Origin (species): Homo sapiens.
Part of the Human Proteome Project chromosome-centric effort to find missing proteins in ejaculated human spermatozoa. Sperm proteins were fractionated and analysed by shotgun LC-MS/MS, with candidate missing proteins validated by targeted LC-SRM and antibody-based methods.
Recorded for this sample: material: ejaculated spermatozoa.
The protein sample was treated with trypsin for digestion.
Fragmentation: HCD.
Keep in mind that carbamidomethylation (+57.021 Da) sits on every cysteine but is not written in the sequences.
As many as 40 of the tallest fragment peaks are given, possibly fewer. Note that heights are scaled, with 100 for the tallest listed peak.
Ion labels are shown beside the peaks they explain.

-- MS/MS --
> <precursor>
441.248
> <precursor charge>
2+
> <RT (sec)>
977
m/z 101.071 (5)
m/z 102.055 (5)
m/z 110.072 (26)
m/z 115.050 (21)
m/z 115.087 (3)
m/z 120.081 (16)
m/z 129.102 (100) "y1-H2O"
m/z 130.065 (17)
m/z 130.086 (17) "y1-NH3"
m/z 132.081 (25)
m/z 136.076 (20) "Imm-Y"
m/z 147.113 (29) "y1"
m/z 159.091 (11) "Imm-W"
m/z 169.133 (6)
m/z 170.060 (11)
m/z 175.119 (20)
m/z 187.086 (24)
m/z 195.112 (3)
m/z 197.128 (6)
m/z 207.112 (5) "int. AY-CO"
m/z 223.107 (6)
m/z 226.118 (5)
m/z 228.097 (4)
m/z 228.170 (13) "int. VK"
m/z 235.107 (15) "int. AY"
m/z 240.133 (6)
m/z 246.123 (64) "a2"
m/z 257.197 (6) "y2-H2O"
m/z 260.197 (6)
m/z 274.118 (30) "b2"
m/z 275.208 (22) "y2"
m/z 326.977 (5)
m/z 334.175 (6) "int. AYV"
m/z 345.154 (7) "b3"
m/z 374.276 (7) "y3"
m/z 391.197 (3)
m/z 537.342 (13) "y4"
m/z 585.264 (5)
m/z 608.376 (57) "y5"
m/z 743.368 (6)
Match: SWAYVKK - confident
Calculated mass: 880.4807 Da; Bonds covered: 5 of 6; Taxon: Homo sapiens; Order taken from the database: S1-W2